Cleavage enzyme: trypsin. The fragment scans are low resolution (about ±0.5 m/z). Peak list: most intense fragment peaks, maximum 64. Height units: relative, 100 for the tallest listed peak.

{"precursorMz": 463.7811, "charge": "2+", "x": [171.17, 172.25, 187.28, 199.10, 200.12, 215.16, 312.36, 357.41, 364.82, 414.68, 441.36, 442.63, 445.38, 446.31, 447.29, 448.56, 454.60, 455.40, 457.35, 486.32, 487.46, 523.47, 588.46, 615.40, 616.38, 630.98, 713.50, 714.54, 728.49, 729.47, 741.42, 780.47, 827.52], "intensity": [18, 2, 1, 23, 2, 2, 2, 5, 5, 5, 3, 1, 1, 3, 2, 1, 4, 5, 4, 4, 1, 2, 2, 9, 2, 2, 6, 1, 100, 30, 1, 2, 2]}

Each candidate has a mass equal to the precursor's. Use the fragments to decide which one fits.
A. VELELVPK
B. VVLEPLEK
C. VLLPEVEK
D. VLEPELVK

B - VVLEPLEK.

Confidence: 99%
What each peak is:
- 486.32: y4
- 615.40: y5
- 728.49: y6
- 364.82: y6 2+
- 199.10: b2
- 312.36: b3
- 441.36: b4
- 780.47: b7
- 171.17: a2
- 487.46: y4 isotope
- 616.38: y5 isotope
- 729.47: y6 isotope